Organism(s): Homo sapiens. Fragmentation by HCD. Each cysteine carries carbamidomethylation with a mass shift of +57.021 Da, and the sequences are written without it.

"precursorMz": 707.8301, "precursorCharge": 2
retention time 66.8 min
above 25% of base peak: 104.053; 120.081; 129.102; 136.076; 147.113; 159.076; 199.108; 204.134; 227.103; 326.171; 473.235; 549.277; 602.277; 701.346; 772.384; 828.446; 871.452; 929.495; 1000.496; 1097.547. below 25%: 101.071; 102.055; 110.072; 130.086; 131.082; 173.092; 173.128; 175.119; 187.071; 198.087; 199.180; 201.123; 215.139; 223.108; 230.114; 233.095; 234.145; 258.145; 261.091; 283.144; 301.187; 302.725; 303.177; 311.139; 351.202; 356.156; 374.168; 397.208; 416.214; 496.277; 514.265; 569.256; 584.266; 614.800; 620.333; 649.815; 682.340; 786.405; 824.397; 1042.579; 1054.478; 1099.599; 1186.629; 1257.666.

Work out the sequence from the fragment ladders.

Given a precursor m/z of 707.8301 and a charge of 2+, the neutral mass equals 1413.646 Da.

y series read C-terminus first; origin at water plus a proton (19.018):
y1 147.113: +128.095 = K
y2 204.134: +57.021 = G
y4 416.214: +212.080 = maybe D + P; order not shown
y5 473.235: +57.021 = G
y6 602.277: +129.042 = E
y7 701.346: +99.069 = V
y8 772.384: +71.038 = A
y9 871.452: +99.068 = V
y10 1000.496: +129.044 = E
y11 1097.547: +97.051 = P
The whole peptide (MH+) lies 317.11 above the last y ion, matching maybe M + W; order not shown

Putting the steps together: <317.11>PEVAVEG<212.080>GK. This is not a full sequence.

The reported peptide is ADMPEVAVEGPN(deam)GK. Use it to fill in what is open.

317.11 Da is ADM, whose residues add up to 317.105.
212.080 Da is PN(deam), whose residues add up to 212.080.
The peptide's calculated mass is 1413.645 Da.

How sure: 0.99
Fragment ions:
ion	m/z
y11^2	549.28
y11	1097.55
immonium M	104.05
int(PE)	227.10
y8	772.38
y9	871.45
y5	473.24
a2	159.08
y6	602.28
y2	204.13
y7	701.35
y10	1000.50
y1	147.11
int(PEV)	326.17
y1-18	129.10
int(PE-28)	199.11
b2	187.07
int(PEVA)	397.21
y4	416.21
y12^2	614.80
y1-17	130.09
y6-18	584.27
immonium E	102.06
int(PEVAV)	496.28